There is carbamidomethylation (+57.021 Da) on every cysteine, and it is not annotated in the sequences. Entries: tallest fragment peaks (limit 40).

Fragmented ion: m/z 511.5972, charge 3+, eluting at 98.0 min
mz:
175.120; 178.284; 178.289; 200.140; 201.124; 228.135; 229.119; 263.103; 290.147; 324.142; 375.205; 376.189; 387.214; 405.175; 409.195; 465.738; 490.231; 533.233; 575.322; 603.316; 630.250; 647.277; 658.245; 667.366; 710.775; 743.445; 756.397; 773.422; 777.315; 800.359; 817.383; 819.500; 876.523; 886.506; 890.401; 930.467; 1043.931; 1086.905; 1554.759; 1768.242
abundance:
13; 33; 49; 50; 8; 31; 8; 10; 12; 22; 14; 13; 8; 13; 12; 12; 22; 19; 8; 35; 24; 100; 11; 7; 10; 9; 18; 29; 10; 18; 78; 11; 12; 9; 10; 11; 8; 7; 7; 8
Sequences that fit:
* NLFDIIGINQDDR, confident
Precursor error: +4.4 ppm | Share of listed intensity explained: 75% | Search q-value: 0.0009 | Protein's organism: Escherichia coli | Precursor neutral mass: 1531.770 Da
What each peak is: 647.28 (y5), 817.38 (y7), 200.14 (a2), 603.32 (b5), 228.14 (b2), 773.42 (b7), 630.25 (y5-NH3), 490.23 (b4), 324.14 (y5^2), 533.23 (y4), 800.36 (y7-NH3), 756.40 (b7-NH3), 375.21 (b3), 376.19 (int(LFD)), 175.12 (y1), 405.18 (y3), 465.74 (y8^2), 409.20 (y7^2), 290.15 (y2), 930.47 (y8), 263.10 (int(FD)), 886.51 (b8), 201.12 (int(DI-CO)), 229.12 (int(DI)), 575.32 (a5)

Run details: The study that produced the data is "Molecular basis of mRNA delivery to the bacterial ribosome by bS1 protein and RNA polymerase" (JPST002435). In terms of species, the sample is from Escherichia coli. Sample details: fraction: peptide SEC fraction 11. Proteolysis: trypsin. These are HCD spectra acquired on Orbitrap Fusion Lumos.